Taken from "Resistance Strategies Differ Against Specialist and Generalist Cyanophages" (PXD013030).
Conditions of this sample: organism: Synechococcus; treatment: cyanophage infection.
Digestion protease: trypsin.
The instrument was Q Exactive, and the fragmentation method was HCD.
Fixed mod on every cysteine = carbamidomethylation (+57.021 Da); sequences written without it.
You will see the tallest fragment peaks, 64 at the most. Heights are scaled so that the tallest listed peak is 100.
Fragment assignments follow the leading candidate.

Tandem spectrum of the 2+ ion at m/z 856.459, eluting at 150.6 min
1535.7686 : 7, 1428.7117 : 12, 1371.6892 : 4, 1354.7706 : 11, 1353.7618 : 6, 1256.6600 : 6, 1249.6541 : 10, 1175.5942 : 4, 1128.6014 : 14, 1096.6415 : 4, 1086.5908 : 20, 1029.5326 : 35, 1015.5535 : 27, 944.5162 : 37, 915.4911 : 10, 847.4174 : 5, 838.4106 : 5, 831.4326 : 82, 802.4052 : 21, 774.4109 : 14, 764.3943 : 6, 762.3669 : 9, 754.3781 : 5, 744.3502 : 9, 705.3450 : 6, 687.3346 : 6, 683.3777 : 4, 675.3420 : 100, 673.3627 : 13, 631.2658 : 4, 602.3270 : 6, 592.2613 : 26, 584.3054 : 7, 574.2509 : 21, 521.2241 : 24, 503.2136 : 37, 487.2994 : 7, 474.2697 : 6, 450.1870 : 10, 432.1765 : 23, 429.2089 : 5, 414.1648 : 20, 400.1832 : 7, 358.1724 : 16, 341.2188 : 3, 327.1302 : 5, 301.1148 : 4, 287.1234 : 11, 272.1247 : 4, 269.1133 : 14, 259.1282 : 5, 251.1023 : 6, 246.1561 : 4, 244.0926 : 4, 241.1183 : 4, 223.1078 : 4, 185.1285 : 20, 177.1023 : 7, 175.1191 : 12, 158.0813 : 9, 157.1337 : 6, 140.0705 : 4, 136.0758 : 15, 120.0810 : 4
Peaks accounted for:
mz,ion
175.1191,y1 +R
246.1561,y2 +A
487.2994,y4 +QL
602.3270,y5 +D
673.3627,y6 +A
802.4052,y7 +E
915.4911,y8 +L
1029.5326,y9 +N
1128.6014,y10 +V
1256.6600,y11 +Q
1371.6892,y12 +D
1428.7117,y13 +G
764.3943,y14++ +V
185.1285,b2 +LA
341.2188,b4 +VG
584.3054,b6 +DQ
683.3777,b7 +V
157.1337,a2
272.1247,internal VGD
301.1148,internal GDQ
400.1832,internal VGDQ
Assignment: LAVGDQVNLEADQLAR, probability 0.90
Formula: C72H122N22O26 | Cleavages seen: 13 of 15 | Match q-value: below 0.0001 | Precursor neutral mass: 1710.903 Da